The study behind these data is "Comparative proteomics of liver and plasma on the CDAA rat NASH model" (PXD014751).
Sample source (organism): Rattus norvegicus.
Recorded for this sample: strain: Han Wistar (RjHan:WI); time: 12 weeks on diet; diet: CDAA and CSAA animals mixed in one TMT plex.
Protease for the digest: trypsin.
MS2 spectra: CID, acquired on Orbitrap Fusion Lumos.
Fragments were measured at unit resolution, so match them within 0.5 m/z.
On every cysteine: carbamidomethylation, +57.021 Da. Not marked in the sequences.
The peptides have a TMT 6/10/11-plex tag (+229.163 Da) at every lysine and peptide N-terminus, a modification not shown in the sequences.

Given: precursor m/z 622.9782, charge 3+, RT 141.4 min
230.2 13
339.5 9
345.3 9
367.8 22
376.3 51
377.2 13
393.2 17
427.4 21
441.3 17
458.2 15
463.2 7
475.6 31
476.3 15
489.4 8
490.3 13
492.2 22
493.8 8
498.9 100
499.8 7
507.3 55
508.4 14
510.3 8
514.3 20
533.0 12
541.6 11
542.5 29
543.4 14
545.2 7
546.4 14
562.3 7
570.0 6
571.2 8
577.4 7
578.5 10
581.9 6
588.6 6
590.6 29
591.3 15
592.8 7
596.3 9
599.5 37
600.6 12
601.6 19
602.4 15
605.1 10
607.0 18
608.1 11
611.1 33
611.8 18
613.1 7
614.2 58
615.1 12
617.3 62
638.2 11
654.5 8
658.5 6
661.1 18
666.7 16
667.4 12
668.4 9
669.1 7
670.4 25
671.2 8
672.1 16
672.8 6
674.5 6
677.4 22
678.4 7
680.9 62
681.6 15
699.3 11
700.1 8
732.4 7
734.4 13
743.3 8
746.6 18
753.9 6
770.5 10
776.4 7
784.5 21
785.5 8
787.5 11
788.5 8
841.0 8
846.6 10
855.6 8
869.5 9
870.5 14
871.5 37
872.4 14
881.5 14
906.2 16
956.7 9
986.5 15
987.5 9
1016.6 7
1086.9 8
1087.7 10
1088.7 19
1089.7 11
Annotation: 498.9 (b6++); 680.9 (b9++); 617.3 (precursor-H2O+++); 507.3 (y2); 376.3 (y1); 871.5 (y5); 599.5 (b8++); 542.5 (b7++); 670.4 (y3); 677.4 (b3 or y9++); 367.8 (b4++); 784.5 (y4); 514.3 (b2); 746.6 (b10++); 441.3 (b5++); 986.5 (y6); 881.5 (b5); 872.4 (y5 isotope); 508.4 (y2 isotope); 734.4 (b4); 987.5 (y6 isotope); 493.8 (y6++); 489.4 (y2-H2O); 785.5 (y4 isotope); 671.2 (y3 isotope)
Candidate: FHYGFN(deam)SNYMK (0.85) / FHYGFNSN(deam)YMK (0.15)
The fragments leave the site open.
Mods: deamidation on N6; Formula: C82[13C]8H125N17[15N]2O22S; Calculated monoisotopic mass: 1865.9176 Da; Explained intensity: 43%; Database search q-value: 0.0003; Protein match: Epoxide hydrolase 1 (Ephx1, P07687); Observed mass: 1865.913 Da